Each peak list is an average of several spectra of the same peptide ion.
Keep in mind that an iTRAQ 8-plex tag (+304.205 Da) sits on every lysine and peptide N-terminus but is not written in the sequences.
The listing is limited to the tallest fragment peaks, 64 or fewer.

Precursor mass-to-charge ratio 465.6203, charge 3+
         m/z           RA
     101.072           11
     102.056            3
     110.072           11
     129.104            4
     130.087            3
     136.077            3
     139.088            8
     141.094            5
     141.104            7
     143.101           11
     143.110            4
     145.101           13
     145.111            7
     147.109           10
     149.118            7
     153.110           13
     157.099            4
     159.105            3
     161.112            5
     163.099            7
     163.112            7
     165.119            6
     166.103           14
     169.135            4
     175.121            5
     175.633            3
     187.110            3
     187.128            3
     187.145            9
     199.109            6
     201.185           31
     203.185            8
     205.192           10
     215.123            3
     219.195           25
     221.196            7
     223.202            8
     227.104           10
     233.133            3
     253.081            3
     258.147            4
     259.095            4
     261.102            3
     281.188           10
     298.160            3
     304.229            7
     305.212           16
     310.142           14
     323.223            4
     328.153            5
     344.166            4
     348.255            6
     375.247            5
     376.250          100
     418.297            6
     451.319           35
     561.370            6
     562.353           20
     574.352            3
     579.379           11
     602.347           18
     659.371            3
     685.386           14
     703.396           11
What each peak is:
ion	m/z
y1 +K	451.319
y2 +Q	579.379
b1 +A	376.250
b3 +PE	602.347
b4 +T	703.396
y2-H2O	561.370
y2-NH3	562.353
b4-H2O	685.386
a1	348.255
a3	574.352
PET-H2O internal	310.142
PET internal	328.153
Imm-Q	101.072
Imm-E	102.056
whole tag	305.212
Candidate sequences:
1. APETLQK (very high, 99%)
Chemical formula: C48[13C]14H107N15[15N]2O18; Explained intensity: 44%; Backbone bonds with an ion: 5 of 6; From protein: Quinone-dependent D-lactate dehydrogenase (dld, P06149); Location: 537-543; Order taken from the database: P2-E3

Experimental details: Sampled organism(s): Escherichia coli. For these spectra the fragmentation method was HCD.